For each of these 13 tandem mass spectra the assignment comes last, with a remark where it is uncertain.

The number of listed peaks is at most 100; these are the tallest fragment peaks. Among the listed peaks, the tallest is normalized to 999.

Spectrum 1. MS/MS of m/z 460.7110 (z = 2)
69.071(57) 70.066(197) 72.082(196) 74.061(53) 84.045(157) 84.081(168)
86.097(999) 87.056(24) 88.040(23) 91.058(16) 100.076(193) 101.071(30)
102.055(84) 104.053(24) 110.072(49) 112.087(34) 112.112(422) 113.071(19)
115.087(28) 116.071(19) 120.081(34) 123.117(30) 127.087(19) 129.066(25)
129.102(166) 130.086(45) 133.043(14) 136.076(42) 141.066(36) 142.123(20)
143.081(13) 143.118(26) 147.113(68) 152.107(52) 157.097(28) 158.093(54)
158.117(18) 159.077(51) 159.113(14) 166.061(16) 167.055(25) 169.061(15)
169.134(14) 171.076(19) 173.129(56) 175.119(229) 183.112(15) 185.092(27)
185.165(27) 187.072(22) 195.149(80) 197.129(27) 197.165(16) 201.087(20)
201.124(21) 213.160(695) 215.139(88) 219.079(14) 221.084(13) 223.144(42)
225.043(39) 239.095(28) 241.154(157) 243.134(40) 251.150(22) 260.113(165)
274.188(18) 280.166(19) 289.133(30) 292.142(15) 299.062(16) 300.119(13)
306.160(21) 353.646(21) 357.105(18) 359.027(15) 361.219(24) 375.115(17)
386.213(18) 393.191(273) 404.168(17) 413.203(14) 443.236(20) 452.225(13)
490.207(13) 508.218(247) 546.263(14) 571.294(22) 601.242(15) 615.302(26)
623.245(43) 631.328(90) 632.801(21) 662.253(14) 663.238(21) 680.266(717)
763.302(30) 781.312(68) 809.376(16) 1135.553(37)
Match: (+26.02)-ITGDDSMR
ID confidence: fair
Observed mass: 919.407 Da
Peak assignments: 175.119 is y1, 306.160 is y2, 393.191 is y3, 508.218 is y4, 623.245 is y5, 680.266 is y6, 781.312 is y7, 241.154 is b2, 413.203 is b4, 158.093 is y1-NH3, 289.133 is y2-NH3, 490.207 is y4-H2O, 662.253 is y6-H2O, 663.238 is y6-NH3, 763.302 is y7-H2O, 223.144 is b2-H2O, 280.166 is b3-H2O, 112.112 is a1, 213.160 is a2, 141.066 is int. TG-H2O, 159.077 is int. TG, 219.079 is int. SM, 375.115 is int. GDDS, 74.061 is immonium T, 86.097 is immonium L/I, 88.040 is immonium D, 104.053 is immonium M, 112.087 is immonium R-NH3

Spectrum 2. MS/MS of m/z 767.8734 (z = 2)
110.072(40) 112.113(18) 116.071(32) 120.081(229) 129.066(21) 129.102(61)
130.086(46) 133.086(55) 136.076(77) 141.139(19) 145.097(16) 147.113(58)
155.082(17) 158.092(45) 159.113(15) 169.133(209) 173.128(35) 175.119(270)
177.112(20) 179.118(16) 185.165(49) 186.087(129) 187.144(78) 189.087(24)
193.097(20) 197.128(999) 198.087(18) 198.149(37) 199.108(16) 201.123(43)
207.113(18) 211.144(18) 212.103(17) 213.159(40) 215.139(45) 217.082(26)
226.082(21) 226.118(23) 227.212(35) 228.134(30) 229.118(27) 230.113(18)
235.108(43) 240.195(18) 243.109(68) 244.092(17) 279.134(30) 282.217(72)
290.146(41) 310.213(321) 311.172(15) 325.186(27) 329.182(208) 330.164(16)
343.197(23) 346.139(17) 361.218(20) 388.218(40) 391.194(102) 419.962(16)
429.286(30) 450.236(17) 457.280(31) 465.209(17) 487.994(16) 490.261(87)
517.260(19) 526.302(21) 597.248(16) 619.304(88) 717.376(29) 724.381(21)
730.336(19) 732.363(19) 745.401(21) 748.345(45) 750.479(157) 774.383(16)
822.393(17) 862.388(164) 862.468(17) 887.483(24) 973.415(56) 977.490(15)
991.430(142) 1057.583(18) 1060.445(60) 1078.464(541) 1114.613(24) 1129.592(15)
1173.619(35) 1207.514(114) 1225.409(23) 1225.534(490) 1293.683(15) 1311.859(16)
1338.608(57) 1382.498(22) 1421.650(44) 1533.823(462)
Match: (+26.02)-IGIFSENEEVTDR
ID confidence: fair
Observed mass: 1533.732 Da
Peak assignments: 175.119 is y1, 290.146 is y2, 391.194 is y3, 490.261 is y4, 619.304 is y5, 748.345 is y6, 862.388 is y7, 991.430 is y8, 1078.464 is y9, 1225.534 is y10, 1338.608 is y11, 197.128 is b2, 310.213 is b3, 457.280 is b4, 158.092 is y1-NH3, 730.336 is y6-H2O, 973.415 is y8-H2O, 1060.445 is y9-H2O, 1207.514 is y10-H2O, 179.118 is b2-H2O, 526.302 is b5-H2O, 112.113 is a1, 169.133 is a2, 282.217 is a3, 429.286 is a4, 173.128 is int. VT-CO, 189.087 is int. SE-CO, 201.123 is int. VT, 207.113 is int. FS-CO, 217.082 is int. SE, 226.082 is int. EN-H2O, 229.118 is int. EV, 235.108 is int. FS, 244.092 is int. EN, 330.164 is int. EVT, 120.081 is immonium F

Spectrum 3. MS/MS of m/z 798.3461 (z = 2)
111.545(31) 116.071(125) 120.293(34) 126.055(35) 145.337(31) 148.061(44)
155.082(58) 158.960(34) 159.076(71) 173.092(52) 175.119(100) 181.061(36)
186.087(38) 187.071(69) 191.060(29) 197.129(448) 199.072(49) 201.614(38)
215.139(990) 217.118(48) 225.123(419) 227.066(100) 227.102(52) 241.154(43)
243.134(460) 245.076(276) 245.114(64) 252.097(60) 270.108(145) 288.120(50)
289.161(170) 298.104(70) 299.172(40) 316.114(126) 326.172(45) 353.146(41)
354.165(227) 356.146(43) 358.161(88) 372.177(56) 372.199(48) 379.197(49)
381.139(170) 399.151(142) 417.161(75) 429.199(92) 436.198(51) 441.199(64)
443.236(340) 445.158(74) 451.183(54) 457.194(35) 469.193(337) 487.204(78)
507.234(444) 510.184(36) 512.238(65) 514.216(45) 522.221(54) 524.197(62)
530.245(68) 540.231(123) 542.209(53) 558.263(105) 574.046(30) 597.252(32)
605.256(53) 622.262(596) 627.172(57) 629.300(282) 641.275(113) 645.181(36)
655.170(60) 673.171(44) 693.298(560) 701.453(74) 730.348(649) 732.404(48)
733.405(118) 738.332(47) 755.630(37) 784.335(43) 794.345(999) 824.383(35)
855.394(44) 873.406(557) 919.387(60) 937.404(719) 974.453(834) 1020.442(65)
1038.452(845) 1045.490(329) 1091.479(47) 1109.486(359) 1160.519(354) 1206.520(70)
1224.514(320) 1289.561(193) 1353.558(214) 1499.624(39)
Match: ELEDATE(+14.02)TADAM(+15.99)NR
ID confidence: good
Elemental formula: C62H102N18O29S; Mass error: -0.3 ppm; Observed mass: 1594.678 Da
Peak assignments: 175.119 is y1, 289.161 is y2, 436.198 is y3, 507.234 is y4, 622.262 is y5, 693.298 is y6, 794.345 is y7, 937.404 is y8, 1038.452 is y9, 1109.486 is y10, 1224.514 is y11, 1353.558 is y12, 243.134 is b2, 372.177 is b3, 487.204 is b4, 372.199 is y3-CH4SO, 443.236 is y4-CH4SO, 558.263 is y5-CH4SO, 629.300 is y6-CH4SO, 730.348 is y7-CH4SO, 873.406 is y8-CH4SO, 919.387 is y8-H2O, 974.453 is y9-CH4SO, 1020.442 is y9-H2O, 1045.490 is y10-CH4SO, 1091.479 is y10-H2O, 1160.519 is y11-CH4SO, 1289.561 is y12-CH4SO, 225.123 is b2-H2O, 354.165 is b3-H2O, 469.193 is b4-H2O, 540.231 is b5-H2O, 641.275 is b6-H2O, 784.335 is b7-H2O, 215.139 is a2, 155.082 is int. AT-H2O, 159.076 is int. DA-CO, 173.092 is int. AT, 187.071 is int. DA, 217.118 is int. TE(+14.02)-CO, 227.066 is int. ED-H2O, 227.102 is int. TE(+14.02)-H2O, 245.076 is int. ED, 245.114 is int. TE(+14.02), 270.108 is int. DAT-H2O, 288.120 is int. DAT, 298.104 is int. EDA-H2O, 316.114 is int. EDA, 358.161 is int. LED, 417.161 is int. EDAT, 429.199 is int. LEDA

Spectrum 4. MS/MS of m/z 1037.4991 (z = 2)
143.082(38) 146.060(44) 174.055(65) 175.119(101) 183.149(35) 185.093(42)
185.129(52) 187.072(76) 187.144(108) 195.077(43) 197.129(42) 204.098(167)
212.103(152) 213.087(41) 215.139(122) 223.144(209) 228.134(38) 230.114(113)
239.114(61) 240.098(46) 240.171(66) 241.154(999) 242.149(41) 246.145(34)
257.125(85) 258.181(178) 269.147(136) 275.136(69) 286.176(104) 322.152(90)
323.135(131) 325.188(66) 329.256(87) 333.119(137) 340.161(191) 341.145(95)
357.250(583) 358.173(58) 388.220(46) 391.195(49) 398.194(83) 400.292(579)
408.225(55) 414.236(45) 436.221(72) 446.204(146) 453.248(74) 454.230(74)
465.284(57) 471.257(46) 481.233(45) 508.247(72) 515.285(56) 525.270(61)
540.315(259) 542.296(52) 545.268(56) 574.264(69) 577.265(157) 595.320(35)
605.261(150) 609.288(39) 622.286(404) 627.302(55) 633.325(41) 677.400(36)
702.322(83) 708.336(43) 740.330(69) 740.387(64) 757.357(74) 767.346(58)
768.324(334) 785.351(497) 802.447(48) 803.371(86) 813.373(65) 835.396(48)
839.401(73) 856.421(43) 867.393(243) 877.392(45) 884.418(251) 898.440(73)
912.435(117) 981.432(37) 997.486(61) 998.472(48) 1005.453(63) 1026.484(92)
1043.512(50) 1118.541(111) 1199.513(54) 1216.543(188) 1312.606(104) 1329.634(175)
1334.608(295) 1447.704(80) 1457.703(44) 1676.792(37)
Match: (+26.02)-ELETQISELQEDLESER
ID confidence: fair
Observed mass: 2072.984 Da
Peak assignments: 175.119 is y1, 391.195 is y3, 633.325 is y5, 877.392 is y7, 1005.453 is y8, 1118.541 is y9, 1334.608 is y11, 1447.704 is y12, 1676.792 is y14, 269.147 is b2, 398.194 is b3, 627.302 is b5, 740.387 is b6, 481.233 is b4-H2O, 609.288 is b5-H2O, 241.154 is a2

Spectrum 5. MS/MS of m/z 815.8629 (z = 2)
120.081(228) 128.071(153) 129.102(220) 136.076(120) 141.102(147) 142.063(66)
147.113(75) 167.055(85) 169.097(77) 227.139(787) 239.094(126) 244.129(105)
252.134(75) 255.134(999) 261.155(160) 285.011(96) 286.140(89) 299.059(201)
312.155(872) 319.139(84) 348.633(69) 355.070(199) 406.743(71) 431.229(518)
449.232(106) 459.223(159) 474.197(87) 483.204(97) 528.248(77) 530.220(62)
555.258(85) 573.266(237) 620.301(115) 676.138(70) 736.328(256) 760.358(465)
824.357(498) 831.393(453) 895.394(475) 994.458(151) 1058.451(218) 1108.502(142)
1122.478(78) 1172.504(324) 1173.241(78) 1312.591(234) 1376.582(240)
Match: (+26.02)-VEGFNYAGM(+15.99)GNSTNK
ID confidence: good
Mass error: +1.2 ppm; Protein's organism: Mus musculus; Observed mass: 1629.711 Da
Peak assignments: 147.113 is y1, 261.155 is y2, 449.232 is y4, 620.301 is y6, 824.357 is y8, 895.394 is y9, 1058.451 is y10, 1172.504 is y11, 1376.582 is y13, 255.134 is b2, 312.155 is b3, 459.223 is b4, 573.266 is b5, 736.328 is b6, 129.102 is y1-H2O, 244.129 is y2-NH3, 431.229 is y4-H2O, 760.358 is y8-CH4SO, 831.393 is y9-CH4SO, 994.458 is y10-CH4SO, 1108.502 is y11-CH4SO, 1312.591 is y13-CH4SO, 555.258 is b5-H2O, 227.139 is a2, 319.139 is int. GFN, 120.081 is immonium F, 136.076 is immonium Y

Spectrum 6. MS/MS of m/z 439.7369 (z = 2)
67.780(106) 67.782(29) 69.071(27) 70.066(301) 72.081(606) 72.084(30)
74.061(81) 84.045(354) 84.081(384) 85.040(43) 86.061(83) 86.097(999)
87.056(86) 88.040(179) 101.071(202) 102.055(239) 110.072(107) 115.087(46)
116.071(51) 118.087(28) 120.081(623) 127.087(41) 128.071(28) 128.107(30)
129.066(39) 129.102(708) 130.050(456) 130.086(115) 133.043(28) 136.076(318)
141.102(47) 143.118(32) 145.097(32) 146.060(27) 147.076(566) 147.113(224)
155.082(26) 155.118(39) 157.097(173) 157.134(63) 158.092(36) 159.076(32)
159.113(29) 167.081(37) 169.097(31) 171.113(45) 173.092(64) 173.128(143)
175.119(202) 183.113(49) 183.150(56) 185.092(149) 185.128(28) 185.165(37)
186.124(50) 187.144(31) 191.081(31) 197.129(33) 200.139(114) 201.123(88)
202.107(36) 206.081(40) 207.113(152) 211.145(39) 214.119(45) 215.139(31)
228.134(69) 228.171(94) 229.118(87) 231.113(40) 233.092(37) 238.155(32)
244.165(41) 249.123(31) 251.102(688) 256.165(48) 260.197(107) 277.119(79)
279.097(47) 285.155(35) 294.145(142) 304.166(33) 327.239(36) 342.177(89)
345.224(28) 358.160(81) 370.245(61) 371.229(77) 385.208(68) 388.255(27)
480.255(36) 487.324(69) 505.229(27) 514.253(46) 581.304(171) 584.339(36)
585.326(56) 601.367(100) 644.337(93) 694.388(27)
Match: no reliable match
Observed mass: 877.459 Da

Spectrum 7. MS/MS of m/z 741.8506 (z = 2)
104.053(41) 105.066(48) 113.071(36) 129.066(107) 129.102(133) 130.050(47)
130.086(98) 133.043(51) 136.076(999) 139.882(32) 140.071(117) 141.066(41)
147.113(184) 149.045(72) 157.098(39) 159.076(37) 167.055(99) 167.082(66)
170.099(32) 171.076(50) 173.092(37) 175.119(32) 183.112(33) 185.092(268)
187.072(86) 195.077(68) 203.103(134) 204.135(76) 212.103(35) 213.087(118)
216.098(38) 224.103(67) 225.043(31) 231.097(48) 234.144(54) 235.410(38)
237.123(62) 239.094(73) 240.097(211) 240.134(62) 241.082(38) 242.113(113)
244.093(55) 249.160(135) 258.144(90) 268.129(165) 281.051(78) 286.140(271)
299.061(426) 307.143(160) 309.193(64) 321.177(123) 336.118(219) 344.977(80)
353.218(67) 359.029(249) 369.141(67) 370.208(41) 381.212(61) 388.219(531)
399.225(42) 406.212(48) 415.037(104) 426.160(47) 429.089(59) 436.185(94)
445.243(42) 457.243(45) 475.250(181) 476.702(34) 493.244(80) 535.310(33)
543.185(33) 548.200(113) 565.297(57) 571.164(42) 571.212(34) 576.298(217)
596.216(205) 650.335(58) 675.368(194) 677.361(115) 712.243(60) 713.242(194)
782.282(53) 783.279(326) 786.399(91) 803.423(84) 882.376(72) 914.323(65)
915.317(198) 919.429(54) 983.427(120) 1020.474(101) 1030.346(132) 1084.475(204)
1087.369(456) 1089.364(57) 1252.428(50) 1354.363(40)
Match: (+26.02)-TGTLTTNQM(+15.99)SVC(+57.02)K
ID confidence: good
Mass error: +0.8 ppm; Observed mass: 1481.687 Da
Peak assignments: 147.113 is y1, 307.143 is y2, 406.212 is y3, 493.244 is y4, 882.376 is y7, 983.427 is y8, 1084.475 is y9, 185.092 is b2, 286.140 is b3, 399.225 is b4, 129.102 is y1-H2O, 130.086 is y1-NH3, 919.429 is y8-CH4SO, 1020.474 is y9-CH4SO, 167.082 is b2-H2O, 268.129 is b3-H2O, 381.212 is b4-H2O, 157.098 is a2, 258.144 is a3, 104.053 is immonium M, 133.043 is immonium C(cam)

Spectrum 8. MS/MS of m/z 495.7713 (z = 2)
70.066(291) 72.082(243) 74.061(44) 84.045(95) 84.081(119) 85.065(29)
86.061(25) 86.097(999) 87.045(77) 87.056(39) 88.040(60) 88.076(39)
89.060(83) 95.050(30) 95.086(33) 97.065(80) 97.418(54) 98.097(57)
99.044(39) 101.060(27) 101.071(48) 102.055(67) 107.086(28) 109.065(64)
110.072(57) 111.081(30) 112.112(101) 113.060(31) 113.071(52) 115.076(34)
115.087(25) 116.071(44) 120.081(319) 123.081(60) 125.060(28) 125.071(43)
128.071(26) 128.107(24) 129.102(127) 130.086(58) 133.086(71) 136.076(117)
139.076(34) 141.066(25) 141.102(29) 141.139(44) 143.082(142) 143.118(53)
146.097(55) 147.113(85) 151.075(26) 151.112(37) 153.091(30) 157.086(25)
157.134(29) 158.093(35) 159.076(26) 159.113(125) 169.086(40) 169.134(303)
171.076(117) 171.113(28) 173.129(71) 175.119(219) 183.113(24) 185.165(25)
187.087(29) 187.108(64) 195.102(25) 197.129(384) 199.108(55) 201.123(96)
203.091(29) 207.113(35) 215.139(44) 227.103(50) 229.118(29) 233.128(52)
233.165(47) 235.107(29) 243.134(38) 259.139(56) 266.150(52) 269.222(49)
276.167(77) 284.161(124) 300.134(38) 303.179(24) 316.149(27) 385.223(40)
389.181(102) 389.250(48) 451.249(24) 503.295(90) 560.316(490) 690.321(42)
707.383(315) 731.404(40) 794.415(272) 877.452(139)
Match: none found
Observed mass: 989.528 Da

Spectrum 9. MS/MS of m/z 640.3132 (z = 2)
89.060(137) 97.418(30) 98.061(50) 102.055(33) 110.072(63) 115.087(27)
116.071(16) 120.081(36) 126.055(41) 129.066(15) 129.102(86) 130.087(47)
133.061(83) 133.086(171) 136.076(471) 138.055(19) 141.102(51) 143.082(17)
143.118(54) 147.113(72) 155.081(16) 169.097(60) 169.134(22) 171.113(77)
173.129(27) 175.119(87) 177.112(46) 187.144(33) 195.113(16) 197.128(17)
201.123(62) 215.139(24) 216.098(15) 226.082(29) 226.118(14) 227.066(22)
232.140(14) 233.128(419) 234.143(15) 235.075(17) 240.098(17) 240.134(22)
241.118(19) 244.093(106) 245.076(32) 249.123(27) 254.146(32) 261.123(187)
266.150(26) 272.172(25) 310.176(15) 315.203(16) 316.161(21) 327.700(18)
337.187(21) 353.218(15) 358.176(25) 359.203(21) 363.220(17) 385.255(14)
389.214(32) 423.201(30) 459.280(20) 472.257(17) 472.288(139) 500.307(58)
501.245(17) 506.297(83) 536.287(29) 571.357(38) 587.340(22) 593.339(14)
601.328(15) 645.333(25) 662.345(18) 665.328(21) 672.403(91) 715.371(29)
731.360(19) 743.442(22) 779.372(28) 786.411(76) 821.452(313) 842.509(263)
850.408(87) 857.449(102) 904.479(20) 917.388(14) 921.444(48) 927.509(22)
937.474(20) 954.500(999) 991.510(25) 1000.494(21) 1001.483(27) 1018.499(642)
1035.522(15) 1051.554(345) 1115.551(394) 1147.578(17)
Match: YPPAANELTM(+15.99)R picked at isotope +1
ID confidence: firm
Elemental formula: C55H87N15O18S; Observed mass: 1278.612 Da (M+1 peak)
Peak assignments: 175.119 is y1, 423.201 is y3, 536.287 is y4, 665.328 is y5, 779.372 is y6, 850.408 is y7, 921.444 is y8, 1018.499 is y9, 1115.551 is y10, 261.123 is b2, 358.176 is b3, 359.203 is y3-CH4SO, 472.288 is y4-CH4SO, 601.328 is y5-CH4SO, 715.371 is y6-CH4SO, 786.411 is y7-CH4SO, 857.449 is y8-CH4SO, 954.500 is y9-CH4SO, 1000.494 is y9-H2O, 1051.554 is y10-CH4SO, 233.128 is a2, 240.134 is int. PAA, 266.150 is int. PPA, 337.187 is int. PPAA, 102.055 is immonium E, 136.076 is immonium Y

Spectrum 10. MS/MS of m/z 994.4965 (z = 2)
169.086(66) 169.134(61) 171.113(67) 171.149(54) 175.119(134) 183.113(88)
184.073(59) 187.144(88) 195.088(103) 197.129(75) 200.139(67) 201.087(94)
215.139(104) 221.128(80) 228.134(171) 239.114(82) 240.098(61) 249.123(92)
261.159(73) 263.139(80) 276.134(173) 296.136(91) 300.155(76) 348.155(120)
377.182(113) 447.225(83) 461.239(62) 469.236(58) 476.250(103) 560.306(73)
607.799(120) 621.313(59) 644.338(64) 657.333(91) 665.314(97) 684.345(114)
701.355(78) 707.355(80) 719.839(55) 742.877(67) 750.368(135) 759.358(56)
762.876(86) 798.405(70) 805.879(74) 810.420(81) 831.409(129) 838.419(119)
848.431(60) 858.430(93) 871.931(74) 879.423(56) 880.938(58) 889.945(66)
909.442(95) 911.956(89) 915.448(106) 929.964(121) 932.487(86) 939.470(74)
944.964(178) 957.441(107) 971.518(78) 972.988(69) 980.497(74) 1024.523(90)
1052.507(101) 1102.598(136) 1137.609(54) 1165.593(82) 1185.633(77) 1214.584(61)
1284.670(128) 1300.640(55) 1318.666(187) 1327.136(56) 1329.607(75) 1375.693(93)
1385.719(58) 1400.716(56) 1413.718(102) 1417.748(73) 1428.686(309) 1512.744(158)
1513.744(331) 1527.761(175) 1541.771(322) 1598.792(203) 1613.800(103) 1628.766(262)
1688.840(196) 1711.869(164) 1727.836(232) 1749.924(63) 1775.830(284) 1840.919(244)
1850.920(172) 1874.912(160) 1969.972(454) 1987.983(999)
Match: no reliable match
Observed mass: 1986.978 Da

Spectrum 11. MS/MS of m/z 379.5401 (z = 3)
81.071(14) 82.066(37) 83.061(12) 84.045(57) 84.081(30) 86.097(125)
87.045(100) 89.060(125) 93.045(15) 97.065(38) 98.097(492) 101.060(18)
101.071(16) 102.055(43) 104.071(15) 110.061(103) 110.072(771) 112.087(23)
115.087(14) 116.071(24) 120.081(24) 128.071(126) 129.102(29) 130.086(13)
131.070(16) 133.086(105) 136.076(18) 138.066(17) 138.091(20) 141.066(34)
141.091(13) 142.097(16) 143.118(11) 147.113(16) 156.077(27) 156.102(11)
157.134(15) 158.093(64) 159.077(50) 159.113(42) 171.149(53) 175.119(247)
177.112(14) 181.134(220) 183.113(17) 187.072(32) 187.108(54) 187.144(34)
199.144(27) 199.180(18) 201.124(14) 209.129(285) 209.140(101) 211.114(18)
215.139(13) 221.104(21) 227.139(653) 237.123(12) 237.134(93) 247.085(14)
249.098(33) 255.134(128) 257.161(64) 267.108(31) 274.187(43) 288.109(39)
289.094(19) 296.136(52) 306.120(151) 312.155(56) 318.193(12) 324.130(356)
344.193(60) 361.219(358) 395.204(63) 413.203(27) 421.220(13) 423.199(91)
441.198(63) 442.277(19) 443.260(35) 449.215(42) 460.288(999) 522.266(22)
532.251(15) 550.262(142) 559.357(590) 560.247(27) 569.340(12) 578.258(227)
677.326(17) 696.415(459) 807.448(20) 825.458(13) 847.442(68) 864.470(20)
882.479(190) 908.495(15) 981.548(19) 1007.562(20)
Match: (+26.02)-EVGEHVVSVR
ID confidence: good
Mass error: -0.1 ppm; Observed mass: 1135.598 Da
Peak assignments: 175.119 is y1, 274.187 is y2, 361.219 is y3, 460.288 is y4, 559.357 is y5, 696.415 is y6, 825.458 is y7, 882.479 is y8, 981.548 is y9, 255.134 is b2, 312.155 is b3, 441.198 is b4, 578.258 is b5, 677.326 is b6, 158.093 is y1-NH3, 257.161 is y2-NH3, 344.193 is y3-NH3, 442.277 is y4-H2O, 443.260 is y4-NH3, 807.448 is y7-H2O, 864.470 is y8-H2O, 237.123 is b2-H2O, 560.247 is b5-H2O, 128.071 is a1, 227.139 is a2, 413.203 is a4, 550.262 is a5, 159.077 is int. GE-CO, 159.113 is int. VS-CO, 171.149 is int. VV-CO, 187.072 is int. GE, 187.108 is int. VS, 199.144 is int. VV, 209.140 is int. HV-CO, 237.134 is int. HV, 249.098 is int. EH-H2O, 267.108 is int. EH, 306.120 is int. GEH-H2O, 324.130 is int. GEH, 423.199 is int. VGEH, 84.045 is immonium E-H2O, 102.055 is immonium E, 110.072 is immonium H, 112.087 is immonium R-NH3

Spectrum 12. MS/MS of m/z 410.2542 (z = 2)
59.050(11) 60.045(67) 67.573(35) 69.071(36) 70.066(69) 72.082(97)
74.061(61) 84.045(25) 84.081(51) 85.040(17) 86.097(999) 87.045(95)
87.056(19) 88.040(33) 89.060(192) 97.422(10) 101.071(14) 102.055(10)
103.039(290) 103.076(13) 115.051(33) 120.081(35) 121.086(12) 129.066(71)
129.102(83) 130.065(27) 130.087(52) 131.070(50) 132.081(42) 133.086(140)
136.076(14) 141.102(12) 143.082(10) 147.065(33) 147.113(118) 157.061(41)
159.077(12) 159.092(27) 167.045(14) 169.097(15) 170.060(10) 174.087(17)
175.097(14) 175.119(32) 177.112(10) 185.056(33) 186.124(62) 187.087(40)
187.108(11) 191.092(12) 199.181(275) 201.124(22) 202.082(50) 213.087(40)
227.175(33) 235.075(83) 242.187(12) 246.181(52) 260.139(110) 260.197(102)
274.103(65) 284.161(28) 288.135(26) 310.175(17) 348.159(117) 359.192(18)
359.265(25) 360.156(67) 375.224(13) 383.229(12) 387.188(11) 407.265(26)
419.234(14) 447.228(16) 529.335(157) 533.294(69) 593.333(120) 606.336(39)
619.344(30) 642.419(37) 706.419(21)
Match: IISM(+15.99)IVK
ID confidence: fair
Observed mass: 818.494 Da
Peak assignments: 147.113 is y1, 246.181 is y2, 359.265 is y3, 593.333 is y5, 706.419 is y6, 227.175 is b2, 129.102 is y1-H2O, 130.087 is y1-NH3, 529.335 is y5-CH4SO, 642.419 is y6-CH4SO, 199.181 is a2, 348.159 is int. ISM(+15.99), 447.228 is int. SM(+15.99)IV, 60.045 is immonium S, 72.082 is immonium V, 84.081 is immonium K-NH3, 86.097 is immonium L/I

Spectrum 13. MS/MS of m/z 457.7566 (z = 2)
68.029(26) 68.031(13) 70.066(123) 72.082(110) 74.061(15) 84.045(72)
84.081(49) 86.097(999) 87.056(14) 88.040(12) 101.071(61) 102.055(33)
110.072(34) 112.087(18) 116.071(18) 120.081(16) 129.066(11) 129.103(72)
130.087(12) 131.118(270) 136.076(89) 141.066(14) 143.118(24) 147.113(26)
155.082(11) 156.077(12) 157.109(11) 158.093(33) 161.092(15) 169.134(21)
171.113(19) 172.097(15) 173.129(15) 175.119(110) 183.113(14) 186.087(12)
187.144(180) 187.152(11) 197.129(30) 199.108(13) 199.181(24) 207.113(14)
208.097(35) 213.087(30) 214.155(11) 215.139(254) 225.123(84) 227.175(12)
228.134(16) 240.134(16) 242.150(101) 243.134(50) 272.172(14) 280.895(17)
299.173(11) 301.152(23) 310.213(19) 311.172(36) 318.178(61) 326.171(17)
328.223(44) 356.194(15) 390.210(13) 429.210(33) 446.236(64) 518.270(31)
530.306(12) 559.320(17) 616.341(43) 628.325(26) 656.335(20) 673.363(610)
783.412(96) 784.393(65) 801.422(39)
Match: LQGGLQE(+14.02)R
ID confidence: good
Elemental formula: C38H67N13O13; Mass error: +0.6 ppm; Protein's organism: Mus musculus; Observed mass: 913.499 Da
Peak assignments: 175.119 is y1, 318.178 is y2, 446.236 is y3, 559.320 is y4, 616.341 is y5, 673.363 is y6, 801.422 is y7, 242.150 is b2, 299.173 is b3, 356.194 is b4, 157.109 is y1-H2O, 158.093 is y1-NH3, 301.152 is y2-NH3, 429.210 is y3-NH3, 656.335 is y6-NH3, 783.412 is y7-H2O, 784.393 is y7-NH3, 225.123 is b2-NH3, 214.155 is a2, 143.118 is int. GL-CO, 171.113 is int. GL, 186.087 is int. QG, 228.134 is int. GGL, 84.045 is immonium Q-NH3, 86.097 is immonium L/I, 101.071 is immonium Q, 112.087 is immonium R-NH3

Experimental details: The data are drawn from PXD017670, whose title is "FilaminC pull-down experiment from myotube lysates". The study's record names Homo sapiens and Mus musculus. Pull-down study testing whether FILIP1 and other myotube proteins bind differently to two filamin C (FLNc) fragments. His-tagged FLNc domains 1-3 and domains 18-21 on Ni-NTA beads were used as bait in lysates of differentiated mouse C2 myotubes, with empty beads as control; one gel band per lane was analysed. The proteins had been digested by trypsin. Mass spectrometer: Q Exactive. Fragment m/z values are singly charged equivalents where a charge could be assigned, and as recorded otherwise.